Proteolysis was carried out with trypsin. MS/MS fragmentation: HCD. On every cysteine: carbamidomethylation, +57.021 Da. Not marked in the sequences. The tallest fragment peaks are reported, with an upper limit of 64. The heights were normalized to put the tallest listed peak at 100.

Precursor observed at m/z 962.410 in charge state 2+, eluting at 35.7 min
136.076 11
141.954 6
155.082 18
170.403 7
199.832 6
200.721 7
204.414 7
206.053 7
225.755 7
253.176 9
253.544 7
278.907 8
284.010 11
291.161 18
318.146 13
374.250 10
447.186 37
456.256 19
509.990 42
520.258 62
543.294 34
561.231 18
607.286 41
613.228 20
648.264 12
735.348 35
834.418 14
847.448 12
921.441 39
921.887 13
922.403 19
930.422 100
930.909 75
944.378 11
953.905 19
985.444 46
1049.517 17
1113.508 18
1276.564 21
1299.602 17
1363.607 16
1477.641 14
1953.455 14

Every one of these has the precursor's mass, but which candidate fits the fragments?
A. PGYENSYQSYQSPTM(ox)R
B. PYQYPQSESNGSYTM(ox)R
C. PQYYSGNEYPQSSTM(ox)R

The peptide is PGYENSYQSYQSPTM(ox)R (A). Matching the b and y ions to the spectrum gives 13 for A, 0 for B and 1 for C.

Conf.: very strong, 99%
Peak identities: 520.258 y4, 607.286 y5, 735.348 y6, 985.444 y8, 1113.508 y9, 1276.564 y10, 1363.607 y11, 1477.641 y12, 155.082 b2, 318.146 b3, 447.186 b4, 561.231 b5, 648.264 b6, 456.256 y4-CH4SO, 543.294 y5-CH4SO, 834.418 y7-CH4SO, 921.441 y8-CH4SO, 1299.602 y11-CH4SO, 930.422 precursor-CH4SO(2+), 953.905 precursor-NH3(2+), 136.076 imm. Y